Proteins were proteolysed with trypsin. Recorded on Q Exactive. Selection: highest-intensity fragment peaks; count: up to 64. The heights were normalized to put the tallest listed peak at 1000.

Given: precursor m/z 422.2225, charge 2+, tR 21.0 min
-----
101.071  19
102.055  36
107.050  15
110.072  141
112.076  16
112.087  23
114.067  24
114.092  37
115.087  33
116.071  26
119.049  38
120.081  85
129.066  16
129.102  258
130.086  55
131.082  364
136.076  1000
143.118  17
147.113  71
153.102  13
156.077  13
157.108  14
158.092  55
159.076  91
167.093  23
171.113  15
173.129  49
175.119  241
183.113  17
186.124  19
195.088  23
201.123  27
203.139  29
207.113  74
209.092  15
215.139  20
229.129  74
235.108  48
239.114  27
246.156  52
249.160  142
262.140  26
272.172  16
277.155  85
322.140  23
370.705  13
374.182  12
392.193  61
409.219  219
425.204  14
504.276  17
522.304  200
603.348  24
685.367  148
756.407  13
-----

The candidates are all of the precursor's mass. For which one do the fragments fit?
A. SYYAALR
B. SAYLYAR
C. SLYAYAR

B, which is SAYLYAR. b and y ions that find a matching peak: 2 for A, 8 for B and 5 for C.

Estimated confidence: confident
Assignments: imm R-NH3 at 112.087 | a2 at 131.082 | imm Y at 136.076 | y1-H2O at 157.108 | y1-NH3 at 158.092 | b2 at 159.076 | y1 at 175.119 | int AY-CO at 207.113 | y2-NH3 at 229.129 | int AY at 235.108 | y2 at 246.156 | int YL-CO at 249.160 | int YL at 277.155 | b3 at 322.140 | y3-NH3 at 392.193 | y3 at 409.219 | y4 at 522.304 | y5 at 685.367 | y6 at 756.407